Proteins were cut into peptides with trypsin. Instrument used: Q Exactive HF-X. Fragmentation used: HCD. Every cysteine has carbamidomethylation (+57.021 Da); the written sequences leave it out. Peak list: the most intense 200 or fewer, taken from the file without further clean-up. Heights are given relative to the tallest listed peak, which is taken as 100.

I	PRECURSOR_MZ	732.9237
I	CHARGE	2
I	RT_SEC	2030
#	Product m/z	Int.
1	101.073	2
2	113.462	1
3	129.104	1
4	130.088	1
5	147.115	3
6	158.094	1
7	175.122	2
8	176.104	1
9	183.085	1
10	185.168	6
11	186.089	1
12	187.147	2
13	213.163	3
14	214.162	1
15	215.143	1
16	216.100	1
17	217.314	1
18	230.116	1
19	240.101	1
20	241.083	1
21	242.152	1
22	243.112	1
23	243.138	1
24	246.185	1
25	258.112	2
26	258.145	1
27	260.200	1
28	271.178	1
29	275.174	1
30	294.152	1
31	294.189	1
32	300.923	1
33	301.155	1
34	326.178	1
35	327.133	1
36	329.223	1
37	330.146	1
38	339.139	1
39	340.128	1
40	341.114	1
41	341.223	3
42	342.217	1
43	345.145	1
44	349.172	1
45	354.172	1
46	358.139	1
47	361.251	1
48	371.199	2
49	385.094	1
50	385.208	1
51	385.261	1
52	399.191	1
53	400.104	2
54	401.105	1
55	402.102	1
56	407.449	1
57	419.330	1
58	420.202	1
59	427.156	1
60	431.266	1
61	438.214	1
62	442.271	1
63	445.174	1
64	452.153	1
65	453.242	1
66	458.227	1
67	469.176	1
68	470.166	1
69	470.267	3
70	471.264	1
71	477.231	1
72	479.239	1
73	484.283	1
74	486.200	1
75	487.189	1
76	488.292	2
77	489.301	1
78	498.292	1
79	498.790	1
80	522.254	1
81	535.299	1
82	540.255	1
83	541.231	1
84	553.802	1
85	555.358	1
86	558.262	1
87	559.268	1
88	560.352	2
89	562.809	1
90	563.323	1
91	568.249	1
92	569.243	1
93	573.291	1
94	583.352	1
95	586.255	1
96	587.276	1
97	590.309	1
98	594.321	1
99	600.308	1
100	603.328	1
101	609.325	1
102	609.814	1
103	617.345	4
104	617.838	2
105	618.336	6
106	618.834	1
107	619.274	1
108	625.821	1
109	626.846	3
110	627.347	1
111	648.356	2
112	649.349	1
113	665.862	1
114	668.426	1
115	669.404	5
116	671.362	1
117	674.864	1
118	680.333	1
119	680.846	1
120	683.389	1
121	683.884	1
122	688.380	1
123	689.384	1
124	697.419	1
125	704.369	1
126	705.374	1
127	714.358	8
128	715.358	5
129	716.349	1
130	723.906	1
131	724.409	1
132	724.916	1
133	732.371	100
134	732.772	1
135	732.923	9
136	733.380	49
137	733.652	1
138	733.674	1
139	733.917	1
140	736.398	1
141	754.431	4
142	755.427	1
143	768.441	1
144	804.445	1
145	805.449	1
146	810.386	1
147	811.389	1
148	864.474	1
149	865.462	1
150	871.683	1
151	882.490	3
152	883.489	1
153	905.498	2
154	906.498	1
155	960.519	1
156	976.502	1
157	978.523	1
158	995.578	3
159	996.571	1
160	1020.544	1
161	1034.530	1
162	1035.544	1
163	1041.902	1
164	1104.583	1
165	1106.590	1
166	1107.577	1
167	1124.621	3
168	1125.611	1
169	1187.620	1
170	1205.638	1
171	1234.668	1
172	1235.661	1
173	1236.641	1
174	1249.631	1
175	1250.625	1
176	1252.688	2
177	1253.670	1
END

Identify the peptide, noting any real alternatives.
VIQELQGHAQTIK
Estimated confidence: 0.99

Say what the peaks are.
y1 = 147.115, y2 = 260.200, y3 = 361.251, y5 = 560.352, y7 = 754.431, y8 = 882.490, y9 = 995.578, y9^2 = 498.292, y10 = 1124.621, y10^2 = 562.809, y11 = 1252.688, y11^2 = 626.846, y12^2 = 683.389, b2 = 213.163, b3 = 341.223, b4 = 470.267, b5 = 583.352, b7 = 768.441, b8 = 905.498, b11 = 1205.638, b11^2 = 603.328, y1-H2O = 129.104, y1-NH3 = 130.088, y8-H2O = 864.474, y8-NH3 = 865.462, y11-H2O = 1234.668, y11-NH3 = 1235.661, y11-H2O^2 = 617.838, y11-NH3^2 = 618.336, b4-NH3 = 453.242, b11-H2O^2 = 594.321, a2 = 185.168, a4 = 442.271, a5 = 555.358, precursor-NH3^2 = 724.409, precursor^2 = 732.923, int. QG-CO = 158.094, int. QG = 186.089, int. TI-CO = 187.147, int. TI = 215.143, int. QT = 230.116, int. QE-H2O = 240.101, int. IQ = 242.152, int. EL = 243.138, int. QE = 258.112, int. AQT = 301.155, int. IQE = 371.199, int. HAQT = 438.214, int. IQEL = 484.283, Q immonium = 101.073, y9^2 iso1 = 498.790, y11-NH3^2 iso1 = 618.834, y11^2 iso1 = 627.347, precursor-NH3^2 iso1 = 724.916, y8 iso1 = 883.489, b8 iso1 = 906.498

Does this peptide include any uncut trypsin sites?
Zero missed sites.

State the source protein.
Siphovirus Gp157 family protein (CNY62_02580, A0A291BW84, Brochothrix thermosphacta), residues 47 to 59.